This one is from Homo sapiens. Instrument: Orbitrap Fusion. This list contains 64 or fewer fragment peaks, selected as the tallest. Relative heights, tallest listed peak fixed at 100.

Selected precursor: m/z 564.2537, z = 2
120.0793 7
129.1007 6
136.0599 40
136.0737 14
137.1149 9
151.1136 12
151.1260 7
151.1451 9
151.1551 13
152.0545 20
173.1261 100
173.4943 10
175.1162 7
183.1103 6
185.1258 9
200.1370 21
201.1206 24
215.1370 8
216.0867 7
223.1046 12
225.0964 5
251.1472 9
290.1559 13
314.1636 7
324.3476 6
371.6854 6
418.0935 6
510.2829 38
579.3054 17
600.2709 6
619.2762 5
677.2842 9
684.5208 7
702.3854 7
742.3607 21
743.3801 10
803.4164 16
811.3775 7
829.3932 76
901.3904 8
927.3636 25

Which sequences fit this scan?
{"SLSYS[+79.9663]PVER[+10.0083]": 0.99}

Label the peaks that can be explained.
136.07 -> immonium Y; 173.13 -> a2; 183.11 -> b2-H2O; 185.13 -> y1; 201.12 -> b2; 290.16 -> y5-H3PO4^2+; 314.16 -> y2; 371.69 -> y6-H3PO4^2+; 418.09 -> internal-SYS[+79.9663]; 510.28 -> y4; 579.31 -> y5-H3PO4; 677.28 -> y5; 742.36 -> y6-H3PO4; 829.39 -> y7-H3PO4; 927.36 -> y7

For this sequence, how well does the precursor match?
The calculated m/z comes out at 564.2540, for an error of -0.6 ppm.

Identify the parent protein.
Serine/arginine repetitive matrix protein 2 (SRRM2, Q9UQ35), residues 2690 to 2698.

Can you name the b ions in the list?
b2.

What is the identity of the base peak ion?
The peak at m/z 173.1261 is assigned to a2, which represents the first 2 residues (SL), charge 1+, minus CO.